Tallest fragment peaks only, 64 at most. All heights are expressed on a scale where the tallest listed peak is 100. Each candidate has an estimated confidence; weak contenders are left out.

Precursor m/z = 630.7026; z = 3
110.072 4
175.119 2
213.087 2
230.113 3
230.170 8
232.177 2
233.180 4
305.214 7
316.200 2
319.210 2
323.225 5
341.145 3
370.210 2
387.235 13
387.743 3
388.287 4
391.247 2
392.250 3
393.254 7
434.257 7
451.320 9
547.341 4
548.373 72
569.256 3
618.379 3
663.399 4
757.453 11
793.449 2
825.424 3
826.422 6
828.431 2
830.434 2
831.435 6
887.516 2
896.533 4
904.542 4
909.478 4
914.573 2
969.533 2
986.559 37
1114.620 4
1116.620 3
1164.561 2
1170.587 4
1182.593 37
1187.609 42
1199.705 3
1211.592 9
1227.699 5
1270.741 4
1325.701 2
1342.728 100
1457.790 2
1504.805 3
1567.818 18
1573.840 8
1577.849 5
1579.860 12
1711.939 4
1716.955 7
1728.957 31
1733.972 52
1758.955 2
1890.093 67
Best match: [TMTpro]-ELARPDQLDPK[TMTpro] (0.99)
Modifications: a TMTpro tag on the N-terminus and a TMTpro tag on K11; Monoisotopic mass: 1889.0868 Da; Error: -0.4 ppm; Bonds covered: 9 of 10; From protein: Farnesyl pyrophosphate synthase (FDPS, A0A9F5ILU7); Protein positions: 70-80; Protein's organism: Python bivittatus; Residues whose order the peaks leave open: P5-D6
Peak identities:
110.072 4 ?
175.119 2 ?
213.087 2 ?
230.113 3 ?
230.170 8 ?
232.177 2 ?
233.180 4 ?
305.214 7 intact tag
316.200 2 ?
319.210 2 ?
323.225 5 ?
341.145 3 int. PDQ
370.210 2 ?
387.235 13 ?
387.743 3 b4²⁺
388.287 4 ?
391.247 2 ?
392.250 3 ?
393.254 7 ?
434.257 7 b1
451.320 9 y1
547.341 4 b2
548.373 72 y2
569.256 3 int. PDQLD
618.379 3 b3
663.399 4 y3
757.453 11 b4-NH3
793.449 2 ?
825.424 3 ?
826.422 6 ?
828.431 2 ?
830.434 2 ?
831.435 6 ?
887.516 2 y5-NH3
896.533 4 ?
904.542 4 y5
909.478 4 ?
914.573 2 ?
969.533 2 b6-NH3
986.559 37 b6
1114.620 4 b7
1116.620 3 y7
1164.561 2 ?
1170.587 4 ?
1182.593 37 ?
1187.609 42 ?
1199.705 3 a8
1211.592 9 ?
1227.699 5 b8
1270.741 4 ?
1325.701 2 b9-NH3
1342.728 100 b9
1457.790 2 ?
1504.805 3 ?
1567.818 18 ?
1573.840 8 ?
1577.849 5 ?
1579.860 12 ?
1711.939 4 ?
1716.955 7 ?
1728.957 31 ?
1733.972 52 ?
1758.955 2 ?
1890.093 67 p

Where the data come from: This one is from Python bivittatus. Experimental condition: material: heart ventricle tissue; mixed: pooled feeding timepoints (TMT multiplex). The protease here was trypsin. The instrument in this experiment was Q Exactive HF-X. Peaks come from MaxQuant's processed lists, in which most multiply charged fragments are given as 1+.